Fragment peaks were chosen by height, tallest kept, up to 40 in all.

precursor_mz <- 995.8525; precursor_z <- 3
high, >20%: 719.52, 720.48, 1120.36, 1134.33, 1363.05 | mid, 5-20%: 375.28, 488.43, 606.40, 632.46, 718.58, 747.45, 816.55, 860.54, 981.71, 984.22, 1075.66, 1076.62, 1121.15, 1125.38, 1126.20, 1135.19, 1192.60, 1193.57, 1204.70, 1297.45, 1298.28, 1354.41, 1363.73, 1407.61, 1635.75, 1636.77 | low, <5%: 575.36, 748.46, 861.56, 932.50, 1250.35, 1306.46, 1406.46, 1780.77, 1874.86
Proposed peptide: (+304.21)-GLMLPPPPALEDDMESQLDGSLISR
How sure: highly likely, 90%
Precursor error: +6.6 ppm
Intensity explained: 72%
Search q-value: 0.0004
Protein: Isoform Alpha of Nectin-2 (NECTIN2, Q92692-2)
Neutral mass: 2984.536 Da
Stretches of unproven order: G1-M3, P6-M14, S16-Q17
Marked peaks: y3 at 375.28, y4 at 488.43, y5 at 575.36, b3 at 606.40, y6 at 632.46, b4 at 719.52, b4 13C at 720.48, y7 at 747.45, y7 13C at 748.46, b5 at 816.55, y8 at 860.54, y8 13C at 861.56, y10 at 1075.66, b18^2+ at 1120.36, y21-H2O^2+ at 1125.38, y21^2+ at 1134.33, y11 at 1204.70, b22-H2O^2+ at 1297.45, b22^2+ at 1306.46, b23^2+ at 1363.05, b24^2+ at 1406.46

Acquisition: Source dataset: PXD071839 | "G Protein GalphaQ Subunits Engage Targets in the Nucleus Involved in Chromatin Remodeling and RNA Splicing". Organism: Homo sapiens. Conditions of this sample: strain: HEK293A; material: cells; extract: streptavidin pulldown of biotinylated proteins; multiplexed conditions: Galphaq(Q209L)-TurboID, Galphaq(wild type)-TurboID, TurboID-CaaX control. Enzymatic digestion was performed using trypsin. The measurements used Orbitrap Fusion as the mass spectrometer and CID for fragmentation. The fragment scans are low resolution (about ±0.5 m/z).